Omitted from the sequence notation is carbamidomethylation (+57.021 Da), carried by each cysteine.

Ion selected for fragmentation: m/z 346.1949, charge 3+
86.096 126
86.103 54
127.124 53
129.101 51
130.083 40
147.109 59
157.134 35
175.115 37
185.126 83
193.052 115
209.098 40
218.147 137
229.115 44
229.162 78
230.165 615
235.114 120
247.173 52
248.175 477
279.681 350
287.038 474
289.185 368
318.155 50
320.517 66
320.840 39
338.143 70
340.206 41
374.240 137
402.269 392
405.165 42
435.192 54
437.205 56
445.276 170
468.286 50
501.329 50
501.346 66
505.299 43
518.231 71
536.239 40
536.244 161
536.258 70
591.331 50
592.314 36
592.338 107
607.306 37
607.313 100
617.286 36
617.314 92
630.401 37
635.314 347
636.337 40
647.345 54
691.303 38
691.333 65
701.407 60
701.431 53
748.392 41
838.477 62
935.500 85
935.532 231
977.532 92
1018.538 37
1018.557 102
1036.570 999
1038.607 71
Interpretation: TPHAEVLAAK [near certain, 99%]
Mods: none
Mass error: -8.1 ppm
Bond coverage: 7 of 9
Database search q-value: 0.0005
Stretches of unproven order: A4-E5, A9-K10
Fragment matches: immonium L/I = 86.096 | y1-H2O = 129.101 | y2 = 218.147 | y3 = 289.185 | b3-H2O = 318.155 | internal-HAE = 338.143 | y4 = 402.269 | y5 = 501.346 | b5-H2O = 518.231 | b5 = 536.244 | a6 = 607.313 | b6-H2O = 617.314 | b6 = 635.314 | internal-PHAEVL = 647.345 | y7 = 701.407 | b7 = 748.392 | y8 = 838.477 | y9 = 935.532 | prec = 1036.570

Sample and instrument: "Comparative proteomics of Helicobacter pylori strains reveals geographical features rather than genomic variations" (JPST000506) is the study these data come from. Sample conditions: organism: Helicobacter pylori. Proteins were digested with trypsin.